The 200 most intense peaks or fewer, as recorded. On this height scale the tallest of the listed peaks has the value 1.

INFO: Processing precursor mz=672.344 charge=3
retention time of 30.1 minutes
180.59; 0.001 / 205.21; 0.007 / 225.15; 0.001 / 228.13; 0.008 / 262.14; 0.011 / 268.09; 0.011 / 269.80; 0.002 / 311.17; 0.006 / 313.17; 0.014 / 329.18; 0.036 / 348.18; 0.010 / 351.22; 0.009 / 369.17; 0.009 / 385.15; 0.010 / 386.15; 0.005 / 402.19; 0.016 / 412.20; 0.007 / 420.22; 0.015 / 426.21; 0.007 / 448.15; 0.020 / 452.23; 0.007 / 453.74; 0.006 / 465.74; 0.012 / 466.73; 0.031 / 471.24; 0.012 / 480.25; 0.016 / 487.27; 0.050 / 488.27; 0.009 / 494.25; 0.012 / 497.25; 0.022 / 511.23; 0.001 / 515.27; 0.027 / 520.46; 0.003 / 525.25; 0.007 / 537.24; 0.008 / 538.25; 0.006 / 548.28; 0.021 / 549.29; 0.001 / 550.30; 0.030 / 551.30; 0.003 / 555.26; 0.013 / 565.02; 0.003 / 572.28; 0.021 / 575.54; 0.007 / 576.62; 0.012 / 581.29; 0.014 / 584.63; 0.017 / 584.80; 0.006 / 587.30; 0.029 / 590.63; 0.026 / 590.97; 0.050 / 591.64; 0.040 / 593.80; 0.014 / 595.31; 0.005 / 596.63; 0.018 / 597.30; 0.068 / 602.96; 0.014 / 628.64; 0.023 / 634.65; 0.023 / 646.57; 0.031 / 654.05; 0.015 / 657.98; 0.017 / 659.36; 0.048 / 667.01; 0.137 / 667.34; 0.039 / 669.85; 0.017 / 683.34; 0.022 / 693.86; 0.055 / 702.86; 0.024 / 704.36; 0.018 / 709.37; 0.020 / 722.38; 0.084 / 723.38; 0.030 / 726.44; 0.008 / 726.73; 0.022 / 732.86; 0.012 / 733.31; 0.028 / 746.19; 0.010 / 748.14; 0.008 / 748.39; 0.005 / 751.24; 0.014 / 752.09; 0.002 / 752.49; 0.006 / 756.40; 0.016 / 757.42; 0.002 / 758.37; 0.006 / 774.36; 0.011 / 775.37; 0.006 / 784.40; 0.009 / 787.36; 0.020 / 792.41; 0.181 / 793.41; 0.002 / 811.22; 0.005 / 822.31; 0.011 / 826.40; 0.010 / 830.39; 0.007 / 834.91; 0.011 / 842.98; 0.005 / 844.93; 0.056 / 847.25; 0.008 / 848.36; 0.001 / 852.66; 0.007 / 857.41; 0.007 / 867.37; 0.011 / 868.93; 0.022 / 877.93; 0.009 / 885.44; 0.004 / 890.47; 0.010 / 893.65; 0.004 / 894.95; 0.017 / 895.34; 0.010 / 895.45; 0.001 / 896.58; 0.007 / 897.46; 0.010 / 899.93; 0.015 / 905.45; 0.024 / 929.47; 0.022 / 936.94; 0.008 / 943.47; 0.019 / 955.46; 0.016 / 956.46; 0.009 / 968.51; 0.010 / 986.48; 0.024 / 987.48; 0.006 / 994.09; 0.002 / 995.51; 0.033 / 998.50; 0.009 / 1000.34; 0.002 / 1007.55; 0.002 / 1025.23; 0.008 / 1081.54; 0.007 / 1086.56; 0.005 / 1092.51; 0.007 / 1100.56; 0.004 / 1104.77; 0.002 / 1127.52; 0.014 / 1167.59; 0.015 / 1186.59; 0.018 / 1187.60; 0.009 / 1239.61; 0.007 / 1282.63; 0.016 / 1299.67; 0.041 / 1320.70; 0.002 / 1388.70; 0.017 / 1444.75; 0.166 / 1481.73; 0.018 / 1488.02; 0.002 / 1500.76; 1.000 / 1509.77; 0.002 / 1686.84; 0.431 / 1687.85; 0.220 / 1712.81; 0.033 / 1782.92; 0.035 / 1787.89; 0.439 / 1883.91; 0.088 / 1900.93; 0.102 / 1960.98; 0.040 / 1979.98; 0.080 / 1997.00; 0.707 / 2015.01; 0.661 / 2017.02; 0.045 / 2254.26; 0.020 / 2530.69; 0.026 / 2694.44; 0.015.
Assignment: LNTWGGSLSLGHPFGATGSR, probability 99%
PTMs: none
Matched intensity: 56%
Bond coverage: 14 of 19
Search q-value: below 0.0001
Fragment ions: 420.22 y4 | 548.28 y6 | 792.41 y8 | 929.47 y9 | 986.48 y10 | 550.30 y11++ | 1186.59 y12 | 593.80 y12++ | 1299.67 y13 | 693.86 y14++ | 722.38 y15++ | 1500.76 y16 | 1686.84 y17 | 1787.89 y18 | 596.63 y18+++ | 634.65 y19+++ | 228.13 b2 | 329.18 b3 | 515.27 b4 | 572.28 b5 | 1086.56 b11 | 1081.54 y11-H2O | 584.80 y12-H2O++ | 1282.63 y13-NH3 | 834.91 y17-H2O++ | 885.44 y18-H2O++ | 1883.91 y19-H2O | 311.17 b3-H2O | 497.25 b4-H2O | 555.26 b5-NH3 | 868.93 b18-NH3++ | 487.27 a4 | 2015.01 parent | 488.27 a4 isotope | 793.41 y8 isotope | 987.48 y10 isotope | 1187.60 y12 isotope | 1687.85 y17 isotope

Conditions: Species of origin: Phytophthora nicotianae. Experimental condition: material: zoospore flagella membrane fraction; time: zoospore stage; medium: V8 liquid medium, then 2% water agar for 7 days, zoospores released in water; extract: membrane-enriched (Mem-PER), SDS-PAGE gel band in-gel tryptic digest. The enzyme used for digestion was trypsin. The data come from timsTOF Pro.